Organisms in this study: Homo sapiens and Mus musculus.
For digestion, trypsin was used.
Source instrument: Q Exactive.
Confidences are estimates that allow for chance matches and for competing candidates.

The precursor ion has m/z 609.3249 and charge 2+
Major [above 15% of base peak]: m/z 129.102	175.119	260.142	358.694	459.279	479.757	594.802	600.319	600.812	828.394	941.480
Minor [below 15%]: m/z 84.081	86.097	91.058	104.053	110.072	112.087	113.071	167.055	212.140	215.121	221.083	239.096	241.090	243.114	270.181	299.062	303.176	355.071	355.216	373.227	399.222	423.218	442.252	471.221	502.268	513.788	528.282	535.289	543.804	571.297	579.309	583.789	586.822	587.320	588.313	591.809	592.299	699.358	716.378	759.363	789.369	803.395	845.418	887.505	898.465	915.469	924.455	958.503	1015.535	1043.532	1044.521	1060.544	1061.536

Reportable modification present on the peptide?
No, none to report.

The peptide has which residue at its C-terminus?
Arginine [R].

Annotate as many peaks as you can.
{"y1+ +R": 175.119, "y2+ +Q": 303.176, "y3+ +R": 459.279, "y4+ +E": 588.313, "y5+ +Q": 716.378, "y5++": 358.694, "y6+ +E": 845.418, "y6++": 423.218, "y7+ +L": 958.503, "y7++": 479.757, "y8++ +K": 543.804, "b2+ +MK": 260.142, "b3+ +L": 373.227, "b4+ +E": 502.268, "b6+ +QE": 759.363, "b7+ +R": 915.469, "b8+ +Q": 1043.532, "y3-NH3+": 442.252, "y4-NH3+": 571.297, "y5-NH3+": 699.358, "y6-NH3+": 828.394, "y7-NH3+": 941.480, "y8-NH3++": 535.289, "b2-NH3+": 243.114, "b3-H2O+": 355.216, "a8+": 1015.535, "precursor-H2O++": 600.319, "precursor-NH3++": 600.812, "immonium K-NH3": 84.081, "immonium L/I": 86.097, "immonium M": 104.053, "immonium R-NH3": 112.087}

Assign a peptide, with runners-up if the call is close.
MKLEQERQR (0.99)